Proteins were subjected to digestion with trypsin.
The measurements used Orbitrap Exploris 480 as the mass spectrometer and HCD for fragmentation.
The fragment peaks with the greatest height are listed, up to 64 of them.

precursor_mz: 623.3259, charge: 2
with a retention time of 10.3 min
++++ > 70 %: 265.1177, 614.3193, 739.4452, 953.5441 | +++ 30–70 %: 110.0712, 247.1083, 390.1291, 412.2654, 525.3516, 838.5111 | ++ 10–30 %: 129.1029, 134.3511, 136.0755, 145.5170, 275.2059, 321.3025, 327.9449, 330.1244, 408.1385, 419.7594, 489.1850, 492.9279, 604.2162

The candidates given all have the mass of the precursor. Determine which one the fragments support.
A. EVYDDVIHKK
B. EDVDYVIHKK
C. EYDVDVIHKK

C, peptide EYDVDVIHKK. Matched ions (b and y): 4 for A, 3 for B and 8 for C.

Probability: 99%
Explained peaks:
| m/z | ion |
|---|---|
| 110.07 | imm. H |
| 129.10 | y(1)-H2O |
| 136.08 | imm. Y |
| 265.12 | a(2) |
| 275.21 | y(2) |
| 390.13 | b(3)-H2O |
| 408.14 | b(3) |
| 412.27 | y(3) |
| 419.76 | y(7)++ |
| 525.35 | y(4) |
| 614.32 | p-H2O++ |
| 739.45 | y(6) |
| 838.51 | y(7) |
| 953.54 | y(8) |